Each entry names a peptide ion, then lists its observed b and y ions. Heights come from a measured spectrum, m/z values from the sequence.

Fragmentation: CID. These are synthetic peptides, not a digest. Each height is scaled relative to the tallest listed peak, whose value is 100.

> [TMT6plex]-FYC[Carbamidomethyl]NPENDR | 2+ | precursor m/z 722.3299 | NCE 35
290.146  3 y2
377.239  34 b1
404.189  28 y3
533.231  3 y4
534.214  2 y8 2+
540.302  29 b2
630.284  43 y5
700.333  41 b3
744.327  17 y6
814.376  100 b4
904.358  30 y7
911.428  4 b5
1040.471  54 b6
1067.421  58 y8
1154.514  11 b7
1269.541  83 b8

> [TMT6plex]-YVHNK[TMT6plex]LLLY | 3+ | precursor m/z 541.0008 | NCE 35
295.165  25 y2
315.184  25 b3 2+
372.206  25 b4 2+
492.302  17 b2
521.333  83 y4
550.834  33 b5 2+
607.377  58 b6 2+
629.361  17 b3
663.919  100 b7 2+
720.461  17 b8 2+

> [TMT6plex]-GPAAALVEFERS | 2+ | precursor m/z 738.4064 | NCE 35
262.151  3 y2
287.192  4 b1
455.282  3 b3
526.319  5 b4
538.262  12 y4
597.356  8 b5
667.305  5 y5
685.885  32 b11 2+
710.440  100 b6
766.373  2 y6
809.508  10 b7
879.457  4 y7
938.551  16 b8
950.494  6 y8
1021.531  2 y9
1085.619  3 b9
1092.568  1 y10
1189.621  10 y11
1214.662  8 b10

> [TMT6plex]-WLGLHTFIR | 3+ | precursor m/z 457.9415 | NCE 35
175.119  9 y1
288.203  3 y2
337.193  48 y5 2+
393.735  4 y6 2+
416.250  4 b1
418.753  45 b5 2+
422.245  4 y7 2+
435.271  28 y3
469.276  11 b6 2+
478.787  3 y8 2+
529.334  3 b2
536.319  100 y4
542.811  7 b7 2+
586.355  40 b3
599.353  5 b8 2+
673.378  16 y5
699.439  87 b4
786.462  1 y6
843.484  1 y7

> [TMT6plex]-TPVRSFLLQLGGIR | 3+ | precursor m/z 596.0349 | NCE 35
175.119  5 y1
331.218  9 b1
342.224  14 b4 2+
345.224  2 y3
378.740  2 y7 2+
385.740  5 b5 2+
402.246  15 y4
428.271  1 b2
435.282  1 y8 2+
459.274  6 b6 2+
508.816  3 y9 2+
515.330  26 y5
527.339  11 b3
552.332  3 y10 2+
572.358  19 b8 2+
630.383  2 y11 2+
636.387  45 b9 2+
643.389  19 y6
679.917  4 y12 2+
683.440  2 b4
692.929  21 b10 2+
721.440  20 b11 2+
728.443  62 y13 2+
749.951  100 b12 2+
756.473  28 y7
770.472  4 b5
806.493  37 b13 2+
869.557  10 y8
917.541  1 b6
1016.625  6 y9
1030.625  2 b7
1103.657  9 y10
1143.709  2 b8
1271.767  1 b9
1498.894  1 b12

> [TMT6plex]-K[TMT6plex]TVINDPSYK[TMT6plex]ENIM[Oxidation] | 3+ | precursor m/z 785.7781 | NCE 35
344.742  1 b2 2+
394.276  4 b3 2+
450.818  4 b4 2+
507.839  5 b5 2+
565.353  100 b6 2+
587.428  1 b1
613.818  4 y8 2+
657.395  3 b8 2+
671.332  1 y9 2+
688.476  1 b2
738.927  2 b9 2+
879.481  2 y5
900.628  1 b4
917.556  3 b10 2+
982.077  2 b11 2+
1014.671  2 b5
1039.099  6 b12 2+
1042.544  1 y6
1095.641  2 b13 2+
1129.698  6 b6
1226.629  19 y8

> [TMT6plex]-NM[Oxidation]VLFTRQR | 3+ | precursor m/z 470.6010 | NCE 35
175.119  47 y1
230.143  19 y3 2+
280.667  15 y4 2+
303.178  19 y2
344.213  29 b1
354.201  24 y5 2+
410.743  10 y6 2+
459.279  27 y3
460.277  11 y7 2+
491.249  61 b2
533.795  13 y8 2+
554.313  60 b7 2+
560.326  21 y4
590.317  69 b3
618.342  100 b8 2+
703.401  35 b4
707.395  19 y5
820.479  5 y6
850.469  3 b5

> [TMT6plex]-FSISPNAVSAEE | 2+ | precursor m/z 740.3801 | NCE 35
277.103  10 y2
348.140  4 y3
377.239  5 b1
435.172  36 y4
464.271  1 b2
534.241  11 y5
577.355  36 b3
605.278  2 y6
664.387  19 b4
719.321  2 y7
816.373  14 y8
875.482  2 b6
903.405  34 y9
946.520  22 b7
1045.588  100 b8
1103.521  6 y11
1132.620  13 b9
1203.657  25 b10
1332.700  1 b11

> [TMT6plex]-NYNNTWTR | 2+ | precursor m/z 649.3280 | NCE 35
276.167  6 y2
344.213  43 b1
396.193  4 y6 2+
462.246  17 y3
507.276  25 b2
563.294  25 y4
621.319  49 b3
677.337  19 y5
735.362  49 b4
791.379  39 y6
836.410  100 b5
954.443  57 y7
1022.489  48 b6
1123.537  44 b7